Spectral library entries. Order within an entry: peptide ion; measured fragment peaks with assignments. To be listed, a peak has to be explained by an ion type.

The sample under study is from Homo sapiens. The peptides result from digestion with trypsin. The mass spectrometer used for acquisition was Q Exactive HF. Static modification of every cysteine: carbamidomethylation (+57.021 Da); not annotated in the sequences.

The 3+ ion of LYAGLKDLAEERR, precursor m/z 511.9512
112.09,5 [Imm-R-NH3]
136.08,38 [Imm-Y]
158.09,20 [y1-NH3]
175.12,100 [y1]
249.16,16 [a2]
277.15,5 [b2]
387.22,6 [y6^2]
419.90,5 [y11^3]
474.26,4 [y12^3]
508.78,4 [y8^2]
593.83,15 [y10^2]
620.83,4 [y11-NH3^2]
629.35,35 [y11^2]
710.88,16 [y12^2]
Confidence: very strong, 99%

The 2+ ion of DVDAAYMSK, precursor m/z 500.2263
129.10,6 [y1-H2O]
130.09,2 [y1-NH3]
136.08,10 [Imm-Y]
147.11,5 [y1]
159.08,3 [int. DA-CO]
187.07,7 [int. DA]
187.11,100 [a2]
207.11,2 [int. AY-CO]
215.10,12 [b2]
216.13,3 [y2-H2O]
219.08,1 [int. MS]
234.15,14 [y2]
235.11,2 [int. AY]
258.11,18 [int. DAA]
306.15,3 [int. AAY]
330.13,5 [b3]
347.18,1 [y3-H2O]
365.19,12 [y3]
382.14,1 [int. YMS]
393.18,3 [y7^2]
421.17,8 [int. DAAY]
528.25,8 [y4]
599.29,7 [y5]
670.32,7 [y6]
767.34,2 [y7-H2O]
785.35,22 [y7]
Confidence: very strong, 99%

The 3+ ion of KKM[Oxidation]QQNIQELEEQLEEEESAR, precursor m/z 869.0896
129.10,58 [b2^2]
175.12,39 [y1]
243.13,16 [int. EL]
258.11,26 [int. QE]
333.19,21 [y3]
462.23,18 [y4]
572.79,27 [b9^2]
591.27,27 [y5]
629.34,19 [b10^2]
693.86,15 [b11^2]
720.32,54 [y6]
758.38,18 [b12^2]
774.40,13 [b6]
822.41,14 [b13^2]
831.34,14 [y7-H2O]
849.36,100 [y7]
863.09,14 [parent-H2O^3]
887.48,21 [b7]
962.44,78 [y8]
1073.48,21 [y9-NH3]
1090.50,45 [y9]
1219.55,56 [y10]
1348.59,49 [y11]
1461.68,19 [y12]
Confidence: very strong, 99%